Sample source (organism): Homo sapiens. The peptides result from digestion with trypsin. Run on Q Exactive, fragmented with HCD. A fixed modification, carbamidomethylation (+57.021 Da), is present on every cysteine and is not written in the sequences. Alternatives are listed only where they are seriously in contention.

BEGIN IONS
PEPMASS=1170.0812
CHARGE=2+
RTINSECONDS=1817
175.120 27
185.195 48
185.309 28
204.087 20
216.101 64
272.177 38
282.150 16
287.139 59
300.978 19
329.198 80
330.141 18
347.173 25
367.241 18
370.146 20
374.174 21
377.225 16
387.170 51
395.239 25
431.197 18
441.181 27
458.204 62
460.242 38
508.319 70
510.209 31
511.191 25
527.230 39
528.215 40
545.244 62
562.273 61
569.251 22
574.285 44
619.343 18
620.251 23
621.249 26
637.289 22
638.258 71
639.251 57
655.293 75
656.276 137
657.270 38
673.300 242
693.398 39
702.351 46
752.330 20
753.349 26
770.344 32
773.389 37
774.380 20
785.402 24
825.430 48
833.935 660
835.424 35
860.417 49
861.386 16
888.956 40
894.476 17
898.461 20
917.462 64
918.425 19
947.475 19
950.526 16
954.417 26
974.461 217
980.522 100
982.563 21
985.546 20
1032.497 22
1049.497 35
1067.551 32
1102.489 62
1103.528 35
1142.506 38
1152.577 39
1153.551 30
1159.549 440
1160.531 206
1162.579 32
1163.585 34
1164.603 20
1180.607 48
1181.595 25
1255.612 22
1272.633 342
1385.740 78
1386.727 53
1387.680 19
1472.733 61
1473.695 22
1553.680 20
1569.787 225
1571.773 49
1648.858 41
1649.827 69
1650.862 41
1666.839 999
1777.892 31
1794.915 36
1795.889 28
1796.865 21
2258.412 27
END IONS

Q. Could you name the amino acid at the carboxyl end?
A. Arginine [R].

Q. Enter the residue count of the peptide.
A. A total of 24 residues.

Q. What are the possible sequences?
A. SQASGNQPPSILGQGGSAQNMGPR (99%)

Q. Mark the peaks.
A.
| m/z | ion |
|---|---|
| 175.120 | y1 |
| 272.177 | y2 |
| 329.198 | y3 |
| 460.242 | y4 |
| 574.285 | y5 |
| 702.351 | y6 |
| 773.389 | y7 |
| 860.417 | y8 |
| 974.461 | y10 |
| 1159.549 | y12 |
| 1272.633 | y13 |
| 1385.740 | y14 |
| 1472.733 | y15 |
| 1569.787 | y16 |
| 785.402 | y16++ |
| 1666.839 | y17 |
| 833.935 | y17++ |
| 1794.915 | y18 |
| 216.101 | b2 |
| 287.139 | b3 |
| 374.174 | b4 |
| 431.197 | b5 |
| 545.244 | b6 |
| 673.300 | b7 |
| 770.344 | b8 |
| 954.417 | b10 |
| 1180.607 | b12 |
| 1142.506 | y12-NH3 |
| 1255.612 | y13-NH3 |
| 1648.858 | y17-H2O |
| 1649.827 | y17-NH3 |
| 825.430 | y17-NH3++ |
| 1777.892 | y18-NH3 |
| 888.956 | y18-H2O++ |
| 527.230 | b6-H2O |
| 528.215 | b6-NH3 |
| 655.293 | b7-H2O |
| 656.276 | b7-NH3 |
| 752.330 | b8-H2O |
| 1049.497 | b11-H2O |
| 1162.579 | b12-H2O |
| 1163.585 | b12-NH3 |
| 282.150 | internal-PPS |
| 387.170 | internal-SGNQ |
| 508.319 | internal-PPSIL |

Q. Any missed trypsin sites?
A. There are none.

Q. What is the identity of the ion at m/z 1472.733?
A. Ion: y15. m/z: 1472.733. Corresponds to the last 15 residues (SILGQGGSAQNMGPR), charge 1+.

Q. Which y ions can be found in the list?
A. y1, y2, y3, y4, y5, y6, y7, y8, y10, y12, y13, y14, y15, y16, y17 and y18.